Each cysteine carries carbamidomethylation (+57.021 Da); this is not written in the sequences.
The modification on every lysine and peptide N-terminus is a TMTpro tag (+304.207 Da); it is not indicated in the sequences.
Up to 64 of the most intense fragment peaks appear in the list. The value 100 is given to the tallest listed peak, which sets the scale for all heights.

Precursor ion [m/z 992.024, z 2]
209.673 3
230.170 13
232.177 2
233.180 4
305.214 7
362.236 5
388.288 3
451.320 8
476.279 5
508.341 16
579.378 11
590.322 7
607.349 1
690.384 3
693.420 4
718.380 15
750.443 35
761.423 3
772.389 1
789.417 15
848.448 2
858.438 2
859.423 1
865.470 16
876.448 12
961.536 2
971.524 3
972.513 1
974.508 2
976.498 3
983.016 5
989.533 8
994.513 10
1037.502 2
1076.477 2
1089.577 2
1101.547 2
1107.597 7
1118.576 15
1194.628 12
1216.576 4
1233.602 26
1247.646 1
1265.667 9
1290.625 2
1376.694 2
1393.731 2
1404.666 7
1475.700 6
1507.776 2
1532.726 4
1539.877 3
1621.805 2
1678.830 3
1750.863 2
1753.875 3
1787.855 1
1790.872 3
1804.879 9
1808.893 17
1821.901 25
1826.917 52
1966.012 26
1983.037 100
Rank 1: GNNQASLEN[+0.9840]GNAGK (secure)
Chemical formula: C69[13C]14H137N21[15N]4O30; From protein: Superoxide dismutase [Cu-Zn] (SOD3, A0A9F2NWJ4); Location: 193-206; Order taken from the database: none
Peak identities:
* 1983.037 = precursor
* 750.443 = y(5)
* 1233.602 = b(9)
* 508.341 = y(2)
* 865.470 = y(6)
* 718.380 = b(4)
* 789.417 = b(5)
* 1118.576 = b(8)
* 876.448 = b(6)
* 1194.628 = y(9)
* 579.378 = y(3)
* 994.513 = y(7)
* 1265.667 = y(10)
* 989.533 = b(7)
* 451.320 = y(1)
* 590.322 = b(3)
* 1107.597 = y(8)
* 305.214 = cleaved tag
* 1404.666 = b(11)
* 1475.700 = b(12)
* 983.016 = precursor-18^2+
* 362.236 = b(1)
* 476.279 = b(2)
* 1216.576 = b(9)-17
* 693.420 = y(4)
* 1532.726 = b(13)
* 690.384 = a(4)
* 976.498 = y(7)-18
* 971.524 = b(7)-18
* 761.423 = a(5)
* 858.438 = b(6)-18
* 848.448 = y(6)-17
* 1290.625 = b(10)
* 961.536 = a(7)
* 1089.577 = y(8)-18
* 1393.731 = y(11)
* 1376.694 = y(11)-17
* 1507.776 = y(12)
* 1621.805 = y(13)
* 1101.547 = b(8)-17
* 972.513 = b(7)-17
* 1247.646 = y(10)-18
* 772.389 = b(5)-17
* 859.423 = b(6)-17

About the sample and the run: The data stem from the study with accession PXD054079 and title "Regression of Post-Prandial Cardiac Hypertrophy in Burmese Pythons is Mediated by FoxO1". The analysed material came from Python bivittatus. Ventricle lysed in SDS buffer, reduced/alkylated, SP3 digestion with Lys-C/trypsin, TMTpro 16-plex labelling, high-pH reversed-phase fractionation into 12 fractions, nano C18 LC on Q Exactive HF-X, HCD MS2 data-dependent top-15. The sample: material: heart ventricle tissue; mixed: pooled feeding timepoints (TMT multiplex). Digestion was done with trypsin. Mass spectrometer used: Q Exactive HF-X. Fragment m/z values are singly charged equivalents where a charge could be assigned, and as recorded otherwise.